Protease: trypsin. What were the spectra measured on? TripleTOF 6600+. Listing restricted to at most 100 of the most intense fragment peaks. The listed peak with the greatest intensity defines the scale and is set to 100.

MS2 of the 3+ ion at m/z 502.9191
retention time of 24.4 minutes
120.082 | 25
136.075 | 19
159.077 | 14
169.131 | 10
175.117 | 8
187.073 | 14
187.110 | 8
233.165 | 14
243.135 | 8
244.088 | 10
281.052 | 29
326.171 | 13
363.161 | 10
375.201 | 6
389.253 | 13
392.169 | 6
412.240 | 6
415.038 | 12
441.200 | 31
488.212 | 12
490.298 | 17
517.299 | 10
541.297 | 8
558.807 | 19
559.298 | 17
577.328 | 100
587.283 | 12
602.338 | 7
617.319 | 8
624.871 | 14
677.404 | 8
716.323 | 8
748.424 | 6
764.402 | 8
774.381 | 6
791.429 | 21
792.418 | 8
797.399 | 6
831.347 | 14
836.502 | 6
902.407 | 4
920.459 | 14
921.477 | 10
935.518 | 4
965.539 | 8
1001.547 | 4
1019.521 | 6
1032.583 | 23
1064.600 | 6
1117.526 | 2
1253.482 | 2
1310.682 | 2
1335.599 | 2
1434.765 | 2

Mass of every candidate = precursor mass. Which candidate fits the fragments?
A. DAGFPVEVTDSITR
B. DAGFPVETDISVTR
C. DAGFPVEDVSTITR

C, that is, DAGFPVEDVSTITR.

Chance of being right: 99%
Assignments:
  120.082 immonium F
  159.077 a2
  175.117 y1
  187.073 b2
  326.171 internal PVE
  389.253 y3
  441.200 internal PVED
  488.212 b5
  490.298 y4
  558.807 y10²⁺
  577.328 y5
  587.283 b6
  716.323 b7
  791.429 y7
  831.347 b8
  920.459 y8
  1019.521 y9